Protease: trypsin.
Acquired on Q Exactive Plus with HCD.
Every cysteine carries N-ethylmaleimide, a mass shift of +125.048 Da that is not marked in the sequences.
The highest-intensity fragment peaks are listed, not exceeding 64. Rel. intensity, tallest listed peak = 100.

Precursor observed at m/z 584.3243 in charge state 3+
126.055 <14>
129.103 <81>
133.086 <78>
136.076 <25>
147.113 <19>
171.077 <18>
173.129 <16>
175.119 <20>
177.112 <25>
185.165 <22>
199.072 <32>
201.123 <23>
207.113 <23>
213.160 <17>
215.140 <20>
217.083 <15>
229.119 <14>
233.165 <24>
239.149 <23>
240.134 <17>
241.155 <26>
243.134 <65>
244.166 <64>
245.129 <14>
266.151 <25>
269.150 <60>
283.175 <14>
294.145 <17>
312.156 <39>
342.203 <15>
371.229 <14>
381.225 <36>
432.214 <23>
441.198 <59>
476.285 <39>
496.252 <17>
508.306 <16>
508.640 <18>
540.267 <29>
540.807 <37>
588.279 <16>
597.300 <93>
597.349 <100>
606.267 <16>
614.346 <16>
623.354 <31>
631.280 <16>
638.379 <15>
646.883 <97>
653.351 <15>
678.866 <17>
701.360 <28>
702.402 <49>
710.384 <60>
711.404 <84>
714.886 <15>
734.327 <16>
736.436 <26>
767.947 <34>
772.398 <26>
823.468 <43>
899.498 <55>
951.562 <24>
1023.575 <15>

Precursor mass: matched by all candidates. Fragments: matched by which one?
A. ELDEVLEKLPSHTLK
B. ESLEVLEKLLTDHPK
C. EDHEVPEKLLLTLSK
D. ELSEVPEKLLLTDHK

It is B, ESLEVLEKLLTDHPK.

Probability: 99%
Fragment assignments: 147.113 [y1], 244.166 [y2], 381.225 [y3], 496.252 [y4], 597.300 [y5], 710.384 [y6], 823.468 [y7], 951.562 [y8], 476.285 [y8 2+], 540.807 [y9 2+], 597.349 [y10 2+], 646.883 [y11 2+], 711.404 [y12 2+], 767.947 [y13 2+], 217.083 [b2], 129.103 [y1-H2O], 702.402 [y12-H2O 2+], 199.072 [b2-H2O], 312.156 [b3-H2O], 441.198 [b4-H2O], 540.267 [b5-H2O], 653.351 [b6-H2O], 1023.575 [b9-H2O], 173.129 [int(SL-CO)], 185.165 [int(VL-CO)], 201.123 [int(SL)], 213.160 [int(VL)], 215.140 [int(LT)], 229.119 [int(EV)], 243.134 [int(LE)], 342.203 [int(LEV)], 371.229 [int(LEK)]